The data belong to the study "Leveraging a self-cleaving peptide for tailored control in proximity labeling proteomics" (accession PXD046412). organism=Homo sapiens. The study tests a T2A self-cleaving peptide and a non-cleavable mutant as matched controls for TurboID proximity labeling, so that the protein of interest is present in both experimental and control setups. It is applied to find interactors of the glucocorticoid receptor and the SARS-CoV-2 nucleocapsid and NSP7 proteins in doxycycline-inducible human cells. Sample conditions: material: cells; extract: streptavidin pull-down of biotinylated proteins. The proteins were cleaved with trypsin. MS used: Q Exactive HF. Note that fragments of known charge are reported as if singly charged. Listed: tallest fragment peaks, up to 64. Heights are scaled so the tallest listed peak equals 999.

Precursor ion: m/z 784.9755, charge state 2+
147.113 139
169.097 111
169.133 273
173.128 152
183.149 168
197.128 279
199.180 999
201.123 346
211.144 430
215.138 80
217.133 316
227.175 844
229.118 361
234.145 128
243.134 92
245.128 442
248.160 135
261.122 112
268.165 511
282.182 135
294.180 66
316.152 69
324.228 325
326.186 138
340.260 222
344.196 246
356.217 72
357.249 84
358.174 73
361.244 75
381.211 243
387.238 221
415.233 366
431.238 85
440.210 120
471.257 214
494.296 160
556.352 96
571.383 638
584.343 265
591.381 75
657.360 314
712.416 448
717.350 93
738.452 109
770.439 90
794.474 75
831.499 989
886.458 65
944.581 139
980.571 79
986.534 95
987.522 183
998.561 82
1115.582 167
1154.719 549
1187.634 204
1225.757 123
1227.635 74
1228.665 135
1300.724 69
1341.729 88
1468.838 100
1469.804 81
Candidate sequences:
- FPVAPLIPYPLITK, probability 99%
Mods: none
Calculated monoisotopic mass: 1567.9378 Da
Mass error: -0.9 ppm
Bond coverage: 9 of 13
Species: Homo sapiens
Fragment assignments: 147.11 = y1; 217.13 = a2; 245.13 = b2; 248.16 = y2; 268.17 = int PVA; 282.18 = int APL; 324.23 = int PLI; 326.19 = b3-H2O; 344.20 = b3; 358.17 = int PYP; 361.24 = y3; 387.24 = a4; 415.23 = b4; 471.26 = int IPYP; 571.38 = y5; 584.34 = int PLIPY; 738.45 = b7; 831.50 = y7; 944.58 = y8; 980.57 = b9-H2O; 998.56 = b9; 1154.72 = y10; 1225.76 = y11